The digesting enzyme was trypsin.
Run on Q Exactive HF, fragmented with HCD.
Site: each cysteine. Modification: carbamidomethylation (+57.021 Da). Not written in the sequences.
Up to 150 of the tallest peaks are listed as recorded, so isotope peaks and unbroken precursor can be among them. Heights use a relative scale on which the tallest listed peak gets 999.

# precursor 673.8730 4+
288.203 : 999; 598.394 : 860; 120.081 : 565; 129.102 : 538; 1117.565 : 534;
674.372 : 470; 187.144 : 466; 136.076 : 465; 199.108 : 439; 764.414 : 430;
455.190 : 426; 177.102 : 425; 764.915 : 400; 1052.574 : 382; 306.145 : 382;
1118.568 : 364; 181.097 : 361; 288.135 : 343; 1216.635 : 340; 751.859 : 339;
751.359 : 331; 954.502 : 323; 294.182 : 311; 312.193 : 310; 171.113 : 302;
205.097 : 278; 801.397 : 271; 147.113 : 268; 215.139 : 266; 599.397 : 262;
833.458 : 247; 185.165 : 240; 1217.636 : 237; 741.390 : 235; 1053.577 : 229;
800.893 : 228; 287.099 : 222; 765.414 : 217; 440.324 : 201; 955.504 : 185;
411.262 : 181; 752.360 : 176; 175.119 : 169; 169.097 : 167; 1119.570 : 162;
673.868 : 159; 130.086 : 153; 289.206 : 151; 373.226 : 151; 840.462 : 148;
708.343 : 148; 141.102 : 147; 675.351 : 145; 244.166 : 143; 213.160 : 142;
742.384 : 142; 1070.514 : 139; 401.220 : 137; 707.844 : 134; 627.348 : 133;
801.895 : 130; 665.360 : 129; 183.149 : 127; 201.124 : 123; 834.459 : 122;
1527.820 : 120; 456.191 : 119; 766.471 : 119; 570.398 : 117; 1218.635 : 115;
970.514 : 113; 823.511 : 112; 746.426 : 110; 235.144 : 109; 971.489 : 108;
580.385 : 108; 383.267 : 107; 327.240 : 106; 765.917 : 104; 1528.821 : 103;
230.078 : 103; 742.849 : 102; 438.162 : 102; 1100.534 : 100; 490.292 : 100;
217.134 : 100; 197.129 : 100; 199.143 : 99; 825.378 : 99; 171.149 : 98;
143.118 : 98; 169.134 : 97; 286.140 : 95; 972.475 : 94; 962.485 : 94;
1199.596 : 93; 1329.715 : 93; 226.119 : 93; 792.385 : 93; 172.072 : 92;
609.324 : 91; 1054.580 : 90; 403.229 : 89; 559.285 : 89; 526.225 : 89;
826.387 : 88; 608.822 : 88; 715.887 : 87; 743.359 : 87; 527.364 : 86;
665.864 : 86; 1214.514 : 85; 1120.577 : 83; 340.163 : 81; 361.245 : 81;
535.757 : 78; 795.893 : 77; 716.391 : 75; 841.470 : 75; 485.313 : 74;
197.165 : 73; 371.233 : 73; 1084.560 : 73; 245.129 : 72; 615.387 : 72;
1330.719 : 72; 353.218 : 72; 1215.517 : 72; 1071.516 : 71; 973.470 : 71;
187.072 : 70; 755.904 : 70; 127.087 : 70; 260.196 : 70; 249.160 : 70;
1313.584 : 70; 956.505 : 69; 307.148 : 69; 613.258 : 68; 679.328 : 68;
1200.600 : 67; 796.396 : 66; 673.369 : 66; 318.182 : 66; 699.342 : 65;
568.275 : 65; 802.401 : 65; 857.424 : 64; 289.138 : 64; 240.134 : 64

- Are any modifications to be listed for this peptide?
  Negative.

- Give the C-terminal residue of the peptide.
  K = lysine.

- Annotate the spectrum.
  129.102: y1-H2O | 130.086: y1-NH3 | 136.076: Y immonium | 147.113: y1 | 226.119: int. PAG | 240.134: int. APA | 260.196: y2 | 287.099: int. GND | 294.182: int. LPT-H2O | 312.193: int. LPT | 327.240: b3 | 340.163: int. PAGN | 361.245: y3 | 411.262: int. PTIV | 440.324: b4 | 455.190: int. PAGND | 456.191: int. PAGND iso1 | 490.292: y4 | 559.285: y9++ | 568.275: int. PAGNDL | 570.398: a6 | 580.385: b6-H2O | 598.394: b6 | 599.397: b6 iso1 | 608.822: y10++ | 609.324: y10++ iso1 | 627.348: y5 | 665.360: y11++ | 665.864: y11++ iso1 | 715.887: y12++ | 716.391: y12++ iso1 | 741.390: y6 | 755.904: y13-NH3++ | 764.414: y13++ | 764.915: y13++ iso1 | 765.414: y13++ iso2 | 765.917: y13++ iso3 | 823.511: b9 | 840.462: y7 | 841.470: y7 iso1 | 954.502: y8 | 955.504: y8 iso1 | 956.505: y8 iso2 | 1052.574: b11 | 1053.577: b11 iso1 | 1054.580: b11 iso2 | 1100.534: y9-NH3 | 1117.565: y9 | 1118.568: y9 iso1 | 1119.570: y9 iso2 | 1120.577: y9 iso3 | 1216.635: y10 | 1217.636: y10 iso1 | 1218.635: y10 iso2 | 1329.715: y11 | 1330.719: y11 iso1 | 1527.820: y13 | 1528.821: y13 iso1

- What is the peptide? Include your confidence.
  * KVVISAPAGNDLPTIVYNVNHETLK (secure, 99%)

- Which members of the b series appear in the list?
  b3, b4, b6, b9 and b11.

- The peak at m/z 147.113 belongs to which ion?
  m/z 147.113 is identified as y1, representing the last residue (K), charge 1+.

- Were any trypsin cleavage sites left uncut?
  Missed sites: 1, after K1.

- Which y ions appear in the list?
  y1, y2, y3, y4, y5, y6, y7, y8, y9, y10, y11, y12 and y13.